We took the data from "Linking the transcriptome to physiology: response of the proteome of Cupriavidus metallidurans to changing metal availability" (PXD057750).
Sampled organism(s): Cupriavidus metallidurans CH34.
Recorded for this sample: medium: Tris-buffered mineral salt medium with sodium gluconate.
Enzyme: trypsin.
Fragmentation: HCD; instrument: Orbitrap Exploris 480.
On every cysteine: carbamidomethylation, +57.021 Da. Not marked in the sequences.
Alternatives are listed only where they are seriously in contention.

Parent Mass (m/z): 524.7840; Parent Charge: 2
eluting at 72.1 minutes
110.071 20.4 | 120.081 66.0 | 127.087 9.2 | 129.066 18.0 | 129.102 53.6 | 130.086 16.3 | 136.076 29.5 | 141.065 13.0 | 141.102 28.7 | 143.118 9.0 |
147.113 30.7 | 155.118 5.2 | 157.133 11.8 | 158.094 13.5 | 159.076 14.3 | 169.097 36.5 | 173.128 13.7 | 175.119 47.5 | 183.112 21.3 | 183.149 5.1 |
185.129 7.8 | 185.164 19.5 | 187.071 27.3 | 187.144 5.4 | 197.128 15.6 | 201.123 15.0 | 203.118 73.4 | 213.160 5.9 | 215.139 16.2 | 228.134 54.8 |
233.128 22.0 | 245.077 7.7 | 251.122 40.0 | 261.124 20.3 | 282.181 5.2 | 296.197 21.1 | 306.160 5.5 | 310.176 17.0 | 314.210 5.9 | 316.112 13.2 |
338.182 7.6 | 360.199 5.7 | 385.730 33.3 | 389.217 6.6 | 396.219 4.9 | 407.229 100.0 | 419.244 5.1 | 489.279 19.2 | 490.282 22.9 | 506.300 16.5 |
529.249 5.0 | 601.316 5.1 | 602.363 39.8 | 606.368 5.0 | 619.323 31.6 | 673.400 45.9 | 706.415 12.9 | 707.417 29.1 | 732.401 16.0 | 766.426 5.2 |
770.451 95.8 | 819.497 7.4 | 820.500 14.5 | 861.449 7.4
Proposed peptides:
1. FMPALNVTR, probability 99%
PTMs: none
Formula: C47H77N13O12S
Calculated monoisotopic mass: 1047.5535 Da
Precursor error: -0.1 ppm
Matched intensity: 29%
Bond coverage: 5 of 8
Protein match: Acetylornithine aminotransferase (argD, Q1LJE1)
Measured neutral mass: 1047.553 Da
Residues the ladder does not order: F1-M2, N6-T8
Fragment matches: 120.081 imm(F); 158.094 y1-NH3; 175.119 y1; 251.122 a2; 282.181 internal PAL; 385.730 y7++; 489.279 y4; 602.363 y5; 673.400 y6; 770.451 y7
Likely also present: GAVLTVVPYK (2+), giving 129.066 b2; 147.113 y1; 228.134 b3; 310.176 y2; 407.229 y3; 506.300 y4; 706.415 y6; 819.497 y7